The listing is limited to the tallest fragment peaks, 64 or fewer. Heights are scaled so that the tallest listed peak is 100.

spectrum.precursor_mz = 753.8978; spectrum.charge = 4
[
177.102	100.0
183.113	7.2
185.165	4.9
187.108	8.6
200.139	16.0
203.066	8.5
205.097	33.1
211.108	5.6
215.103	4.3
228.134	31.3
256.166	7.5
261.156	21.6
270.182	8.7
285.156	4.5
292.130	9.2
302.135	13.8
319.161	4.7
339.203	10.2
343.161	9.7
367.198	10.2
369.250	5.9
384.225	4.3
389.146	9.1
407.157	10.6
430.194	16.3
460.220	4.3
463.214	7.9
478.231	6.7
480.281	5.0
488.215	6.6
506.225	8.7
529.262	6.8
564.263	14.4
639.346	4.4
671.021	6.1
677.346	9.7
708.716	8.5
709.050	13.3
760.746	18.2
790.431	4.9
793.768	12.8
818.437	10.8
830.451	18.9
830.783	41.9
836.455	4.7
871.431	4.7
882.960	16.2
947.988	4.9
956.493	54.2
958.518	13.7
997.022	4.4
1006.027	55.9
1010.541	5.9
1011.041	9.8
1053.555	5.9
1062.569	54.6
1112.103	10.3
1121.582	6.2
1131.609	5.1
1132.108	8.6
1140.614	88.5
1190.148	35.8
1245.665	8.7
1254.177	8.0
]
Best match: GFSDVQVGVIVFEETKRYPALLTSDGGK
ID confidence: confident, 99%
Molecular formula: C136H214N34O43; Calculated monoisotopic mass: 3011.5604 Da; Precursor mass error: +0.6 ppm; Bonds covered: 20 of 27; Precursor neutral mass: 3011.562 Da; Residues the ladder does not order: G1-F2, E14-K16, P19-A20, S24-D25, G26-K28
Marked peaks:
177.10: a2
187.11: y2-NH3
200.14: int(VQ-CO)
203.07: int(SD)
205.10: b2
215.10: int(DV)
228.13: int(VQ)
256.17: int(VGV)
261.16: y3
270.18: int(GVI)
285.16: int(QVG)
292.13: b3
302.14: int(SDV)
343.16: int(DVQ)
369.25: int(VGVI)
384.23: int(VQVG)
389.15: b4-H2O
407.16: b4
430.19: int(SDVQ)
463.21: y5
478.23: a5
488.22: b5-H2O
506.23: b5
564.26: y6
639.35: y12^2
671.02: y18^3
677.35: y7
708.72: y19^3
709.05: y19^3 iso1
760.75: y21^3
790.43: y8
793.77: y22^3
818.44: y15^2
836.46: y23^3
871.43: b9-H2O
882.96: y16^2
947.99: y17-NH3^2
956.49: y17^2
958.52: y10
997.02: y18-H2O^2
1006.03: y18^2
1053.56: y19-H2O^2
1062.57: y19^2
1112.10: y20^2
1121.58: y11
1131.61: y21-H2O^2
1132.11: y21-NH3^2
1140.61: y21^2
1190.15: y22^2
1245.67: y23-NH3^2
1254.18: y23^2

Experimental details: Species of origin: Drosophila melanogaster. Ovaries lysed in SDS, acetone precipitated, urea denatured, reduced, alkylated, trypsin digested; biotinylated peptides enriched on streptavidin beads and eluted with acetonitrile/TFA; label-free LC-MS/MS on Orbitrap Eclipse. Recorded for this sample: material: ovary; genotype: transgenic Zucchini-TurboID; treatment: bait: Zucchini-TurboID; extract: streptavidin-enriched biotinylated peptides. Protein digestion was performed with trypsin. The measurements used Orbitrap Eclipse as the mass spectrometer and HCD for fragmentation.